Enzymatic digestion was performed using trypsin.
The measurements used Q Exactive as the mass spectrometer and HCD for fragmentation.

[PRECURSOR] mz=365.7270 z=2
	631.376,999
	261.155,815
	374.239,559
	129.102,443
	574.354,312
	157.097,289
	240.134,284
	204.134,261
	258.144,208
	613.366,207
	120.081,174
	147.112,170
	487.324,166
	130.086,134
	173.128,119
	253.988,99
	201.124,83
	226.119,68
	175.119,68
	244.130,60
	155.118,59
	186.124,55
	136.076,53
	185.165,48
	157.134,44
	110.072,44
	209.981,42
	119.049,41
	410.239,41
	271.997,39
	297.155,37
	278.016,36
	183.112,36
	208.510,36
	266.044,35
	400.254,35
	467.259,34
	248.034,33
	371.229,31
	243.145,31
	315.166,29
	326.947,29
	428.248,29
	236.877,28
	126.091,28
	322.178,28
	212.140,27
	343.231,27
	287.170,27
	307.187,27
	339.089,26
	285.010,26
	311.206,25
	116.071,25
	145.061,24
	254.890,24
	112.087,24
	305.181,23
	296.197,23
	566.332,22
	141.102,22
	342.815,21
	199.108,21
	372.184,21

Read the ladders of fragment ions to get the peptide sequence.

Precursor neutral mass is 729.439 Da (m/z 365.7270, charge state 2+).

From a start of water plus a proton (19.018), the y ions read from the C-terminal end:
y1 147.112: +128.094 = K
y2 204.134: +57.022 = G
y3 261.155: +57.021 = G
y4 374.239: +113.084 = L/I
y5 487.324: +113.085 = L/I
y6 574.354: +87.030 = S
y7 631.376: +57.022 = G
Delta mass, final y ion to intact peptide (MH+): 99.07 = V

b fragments, read from the N-terminus, starting with one proton (1.007):
b 157.097: +156.090 = tentatively R, or G + V, order unknown
b 244.130: +87.033 = S

Assigned peptide VGSLLGGK, theoretical mass 729.438 Da. Telling L from I takes more than these masses.

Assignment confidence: very high
Interpreted peaks: {"y1+ +K": 147.112, "y2+ +G": 204.134, "y3+ +G": 261.155, "y4+ +L": 374.239, "y5+ +L": 487.324, "y6+ +S": 574.354, "y7+ +G": 631.376, "b2+ +VG": 157.097, "b3+ +S": 244.130, "y1-NH3+": 130.086, "y2-H2O+": 186.124, "y3-H2O+": 243.145, "y7-H2O+": 613.366, "y7-H2O++": 307.187, "b3-H2O+": 226.119, "b7-H2O+": 566.332, "a2+": 129.102, "int(GS)": 145.061, "int(SL-CO)": 173.128, "int(SL-H2O)": 183.112, "int(SL)": 201.124, "int(GSL-H2O)": 240.134, "int(GSL)": 258.144, "int(GSLL)": 371.229}